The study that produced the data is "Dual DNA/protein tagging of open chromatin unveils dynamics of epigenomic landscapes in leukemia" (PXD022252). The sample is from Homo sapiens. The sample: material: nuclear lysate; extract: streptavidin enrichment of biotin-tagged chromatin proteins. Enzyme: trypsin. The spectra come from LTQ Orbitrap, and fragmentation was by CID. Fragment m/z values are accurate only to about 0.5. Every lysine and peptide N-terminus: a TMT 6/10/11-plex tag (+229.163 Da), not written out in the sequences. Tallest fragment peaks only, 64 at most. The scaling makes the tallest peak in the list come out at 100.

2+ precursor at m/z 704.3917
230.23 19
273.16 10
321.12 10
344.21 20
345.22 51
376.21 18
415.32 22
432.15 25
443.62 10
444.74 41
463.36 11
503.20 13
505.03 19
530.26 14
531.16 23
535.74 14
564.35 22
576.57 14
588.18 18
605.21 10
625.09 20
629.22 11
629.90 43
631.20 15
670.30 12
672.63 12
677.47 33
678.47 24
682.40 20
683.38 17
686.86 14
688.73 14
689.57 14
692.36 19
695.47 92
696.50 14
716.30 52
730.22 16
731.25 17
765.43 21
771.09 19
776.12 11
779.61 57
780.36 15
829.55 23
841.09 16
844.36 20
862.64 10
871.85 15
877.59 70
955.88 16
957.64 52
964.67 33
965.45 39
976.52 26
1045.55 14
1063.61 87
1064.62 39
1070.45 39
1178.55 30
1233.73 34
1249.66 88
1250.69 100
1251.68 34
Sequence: DSVGQLQLYR
Assignment confidence: very strong
Modifications: only the fixed ones | Error: -2.3 ppm | Share of listed intensity explained: 39% | Source protein: Cyclic AMP-dependent transcription factor ATF-6 beta (ATF6B, Q99941) | Protein positions: 563-572 | Measured neutral mass: 1406.769 Da
Annotation:
| m/z | ion |
|---|---|
| 321.12 | y2-17 |
| 345.22 | b1 |
| 432.15 | b2 |
| 503.20 | a3 |
| 531.16 | b3 |
| 588.18 | b4 |
| 692.36 | y5 |
| 695.47 | precursor-18^2+ |
| 716.30 | b5 |
| 829.55 | b6 |
| 877.59 | y7 |
| 957.64 | b7 |
| 976.52 | y8 |
| 1045.55 | y9-18 |
| 1063.61 | y9 |
| 1064.62 | y9 isotope |
| 1070.45 | b8 |
| 1233.73 | b9 |